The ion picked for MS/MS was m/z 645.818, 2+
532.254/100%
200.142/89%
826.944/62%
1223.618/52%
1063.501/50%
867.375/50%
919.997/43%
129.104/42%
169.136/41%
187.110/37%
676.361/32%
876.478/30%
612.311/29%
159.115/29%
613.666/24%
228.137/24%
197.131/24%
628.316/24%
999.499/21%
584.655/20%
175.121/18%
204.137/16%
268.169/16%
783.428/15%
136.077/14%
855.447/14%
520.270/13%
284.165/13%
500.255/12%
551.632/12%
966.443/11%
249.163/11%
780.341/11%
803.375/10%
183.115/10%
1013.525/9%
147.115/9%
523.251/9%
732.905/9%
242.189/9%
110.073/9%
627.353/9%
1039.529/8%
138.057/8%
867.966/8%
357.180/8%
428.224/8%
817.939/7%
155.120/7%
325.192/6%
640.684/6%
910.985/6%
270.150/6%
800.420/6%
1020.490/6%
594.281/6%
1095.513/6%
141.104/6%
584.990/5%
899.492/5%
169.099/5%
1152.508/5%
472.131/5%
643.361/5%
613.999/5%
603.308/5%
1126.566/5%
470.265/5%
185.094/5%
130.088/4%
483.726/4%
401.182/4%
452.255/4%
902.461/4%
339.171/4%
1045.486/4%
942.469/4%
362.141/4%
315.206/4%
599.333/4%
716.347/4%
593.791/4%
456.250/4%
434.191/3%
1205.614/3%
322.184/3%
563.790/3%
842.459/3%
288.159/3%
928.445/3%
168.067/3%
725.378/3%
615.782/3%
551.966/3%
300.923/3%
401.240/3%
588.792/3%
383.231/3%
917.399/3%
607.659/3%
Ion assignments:
147.115: y1
594.281: y4
780.341: y6
867.375: y7
434.191: y7^2+
966.443: y8
483.726: y8^2+
1063.501: y9
532.254: y9^2+
588.792: y10^2+
228.137: b2
325.192: b3
129.104: y1-18
130.088: y1-17
716.347: y6-64
803.375: y7-64
999.499: y9-64
1045.486: y9-18
500.255: y9-64^2+
523.251: y9-18^2+
200.142: a2
284.165: internal-PVS
110.073: immonium H
136.077: immonium Y
Matches:
  NLPVSGEYM(+15.99)HK (secure, 99%)
Modifications: oxidation on M9

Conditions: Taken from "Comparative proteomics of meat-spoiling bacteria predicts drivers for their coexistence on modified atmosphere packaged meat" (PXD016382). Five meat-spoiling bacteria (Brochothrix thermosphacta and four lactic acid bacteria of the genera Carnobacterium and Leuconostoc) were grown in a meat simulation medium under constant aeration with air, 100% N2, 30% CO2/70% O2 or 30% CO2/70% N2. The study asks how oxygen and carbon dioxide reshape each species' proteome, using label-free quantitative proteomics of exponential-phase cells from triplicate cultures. Conditions of this sample: material: bacterial cells; medium: meat simulation medium; time: exponential growth phase. Enzyme used for proteolysis: trypsin. Data were collected with HCD fragmentation on Q Exactive HF-X.